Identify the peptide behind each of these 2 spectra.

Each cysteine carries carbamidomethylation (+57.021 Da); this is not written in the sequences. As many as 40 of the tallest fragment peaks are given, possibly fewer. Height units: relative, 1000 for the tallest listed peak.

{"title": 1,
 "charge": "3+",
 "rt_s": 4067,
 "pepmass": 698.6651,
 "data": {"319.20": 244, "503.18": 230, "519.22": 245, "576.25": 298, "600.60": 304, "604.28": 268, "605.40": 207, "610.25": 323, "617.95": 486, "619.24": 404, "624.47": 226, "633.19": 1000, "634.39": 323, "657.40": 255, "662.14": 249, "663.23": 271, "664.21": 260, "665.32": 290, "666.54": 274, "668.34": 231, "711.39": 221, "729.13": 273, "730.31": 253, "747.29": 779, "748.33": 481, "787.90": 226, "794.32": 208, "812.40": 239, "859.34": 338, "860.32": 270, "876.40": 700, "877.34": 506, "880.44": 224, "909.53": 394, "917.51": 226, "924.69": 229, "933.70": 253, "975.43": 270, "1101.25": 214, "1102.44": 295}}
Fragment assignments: 319.20 y3 +GSR, 519.22 y5 +SL, 576.25 y6 +G, 633.19 y7 +G, 747.29 y8 +N, 876.40 y9 +E, 975.43 y10 +V, 933.70 y18 2+, 610.25 b11 2+, 859.34 y9-NH3, 711.39 b7-H2O, 812.40 b8-H2O, 1102.44 b10-NH3, 665.32 b12-H2O 2+, 748.33 y8 isotope, 877.34 y9 isotope
Proposed sequence: EVGKDSLTCEVENGGSLGSR
ID confidence: probable, 90%
Mass error: +1.9 ppm; Cleavages seen: 8 of 19; Neutral mass: 2092.973 Da

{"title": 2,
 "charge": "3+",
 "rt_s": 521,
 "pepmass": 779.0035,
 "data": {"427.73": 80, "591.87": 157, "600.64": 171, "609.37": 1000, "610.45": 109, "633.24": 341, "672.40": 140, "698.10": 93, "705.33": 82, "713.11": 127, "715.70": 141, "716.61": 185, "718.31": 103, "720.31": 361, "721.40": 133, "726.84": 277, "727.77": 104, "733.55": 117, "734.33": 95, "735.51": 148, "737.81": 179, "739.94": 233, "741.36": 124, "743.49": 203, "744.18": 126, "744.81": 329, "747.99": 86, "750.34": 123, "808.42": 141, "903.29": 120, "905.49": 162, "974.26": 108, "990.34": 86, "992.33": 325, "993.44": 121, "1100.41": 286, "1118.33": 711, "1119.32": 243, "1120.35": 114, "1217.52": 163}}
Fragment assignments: 633.24 y9, 720.31 y10 +S, 905.49 y12 +NA, 992.33 y13 +S, 1217.52 y15 +PQ, 609.37 y15 2+, 903.29 b8, 990.34 b9 +S, 1118.33 b10 +Q, 672.40 b12 2+ +PQ, 715.70 b13 2+ +S, 808.42 b15 2+ +NA, 1100.41 b10-H2O, 721.40 y10 isotope, 993.44 y13 isotope, 1119.32 b10 isotope
Proposed sequence: SGDSYHQQSQPQSNASGSGGGGGGK
ID confidence: probable, 90%
Mass error: +1.3 ppm; Cleavages seen: 7 of 24; Neutral mass: 2333.989 Da

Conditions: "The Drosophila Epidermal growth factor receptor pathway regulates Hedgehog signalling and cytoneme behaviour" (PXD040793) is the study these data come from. Sample from Drosophila melanogaster. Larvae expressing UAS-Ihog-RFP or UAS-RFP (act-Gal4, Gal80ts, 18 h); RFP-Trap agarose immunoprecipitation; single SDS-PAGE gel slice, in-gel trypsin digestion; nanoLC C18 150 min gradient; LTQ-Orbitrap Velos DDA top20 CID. Proteolytic enzyme: trypsin. MS instrument: LTQ Orbitrap Velos | fragmentation: CID. Expect fragment mass errors of up to 0.5 m/z.